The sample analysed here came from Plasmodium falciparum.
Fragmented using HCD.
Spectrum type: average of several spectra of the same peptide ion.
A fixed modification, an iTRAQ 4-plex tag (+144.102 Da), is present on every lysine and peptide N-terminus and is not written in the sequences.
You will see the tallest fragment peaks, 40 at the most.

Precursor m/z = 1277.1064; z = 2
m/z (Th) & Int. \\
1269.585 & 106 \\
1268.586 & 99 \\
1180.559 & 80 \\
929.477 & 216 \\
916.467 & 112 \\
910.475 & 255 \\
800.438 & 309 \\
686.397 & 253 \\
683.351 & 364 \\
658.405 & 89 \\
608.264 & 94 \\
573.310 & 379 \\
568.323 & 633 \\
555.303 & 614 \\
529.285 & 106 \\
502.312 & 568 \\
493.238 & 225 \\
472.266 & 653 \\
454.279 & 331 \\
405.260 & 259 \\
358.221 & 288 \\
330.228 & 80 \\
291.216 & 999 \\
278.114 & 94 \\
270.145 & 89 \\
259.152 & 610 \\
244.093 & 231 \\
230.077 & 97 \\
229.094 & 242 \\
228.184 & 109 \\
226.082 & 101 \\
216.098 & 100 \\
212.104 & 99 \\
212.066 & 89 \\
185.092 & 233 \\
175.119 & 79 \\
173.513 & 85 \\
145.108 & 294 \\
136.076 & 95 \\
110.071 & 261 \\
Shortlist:
1. NVNTLNEENNNNENIDNYK, probability 99%
Modified residues: only the fixed ones; Matched intensity: 75%; Cleavages seen: 12 of 18; Order taken from the database: E8-E13, N14-I15
Fragment ions:
291.216 → y1
454.279 → y2
568.323 → y3
683.351 → y4
910.475 → y6
259.152 → b1
358.221 → b2
472.266 → b3
573.310 → b4
686.397 → b5
800.438 → b6
929.477 → b7
555.303 → b4-18
1269.585 → b10-17
330.228 → a2
658.405 → a5
1268.586 → precursor-17^2
216.098 → internal NT
226.082 → internal NE-18
229.094 → internal NN
230.077 → internal DN
244.093 → internal NE
278.114 → internal NY
136.076 → imm Y
145.108 → whole tag